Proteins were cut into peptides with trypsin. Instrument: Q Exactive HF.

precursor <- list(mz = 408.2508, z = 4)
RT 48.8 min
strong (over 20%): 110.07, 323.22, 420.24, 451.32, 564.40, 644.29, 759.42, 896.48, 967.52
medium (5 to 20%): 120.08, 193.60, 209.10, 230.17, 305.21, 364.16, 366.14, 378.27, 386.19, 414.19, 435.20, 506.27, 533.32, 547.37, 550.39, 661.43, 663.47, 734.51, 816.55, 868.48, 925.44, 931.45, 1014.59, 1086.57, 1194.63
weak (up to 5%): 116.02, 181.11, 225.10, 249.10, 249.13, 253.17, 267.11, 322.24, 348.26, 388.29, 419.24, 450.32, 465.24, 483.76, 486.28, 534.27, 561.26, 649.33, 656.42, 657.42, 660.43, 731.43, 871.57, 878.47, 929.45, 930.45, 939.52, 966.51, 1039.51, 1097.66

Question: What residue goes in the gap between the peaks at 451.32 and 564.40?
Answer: The residue matching the gap of 113.08 is leucine or isoleucine (L/I), residue mass 113.08.

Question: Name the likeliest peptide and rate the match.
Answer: (tmtpro)-DLPEHAVLK(tmtpro)
How sure: almost certain

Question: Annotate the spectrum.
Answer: 110.07 is immonium H | 181.11 is int(HA-CO) | 209.10 is int(HA) | 249.10 is int(EH-H2O) | 267.11 is int(EH) | 305.21 is whole tag | 364.16 is int(PEH) | 420.24 is b1+ | 435.20 is int(PEHA) | 451.32 is y1+ | 533.32 is b2+ | 534.27 is int(PEHAV) | 564.40 is y2+ | 663.47 is y3+ | 731.43 is a4+ | 734.51 is y4+ | 759.42 is b4+ | 868.48 is a5+ | 871.57 is y5+ | 878.47 is b5-H2O+ | 896.48 is b5+ | 939.52 is a6+ | 967.52 is b6+ | 1097.66 is y7+

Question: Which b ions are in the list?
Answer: b1, b2, b4, b5 and b6.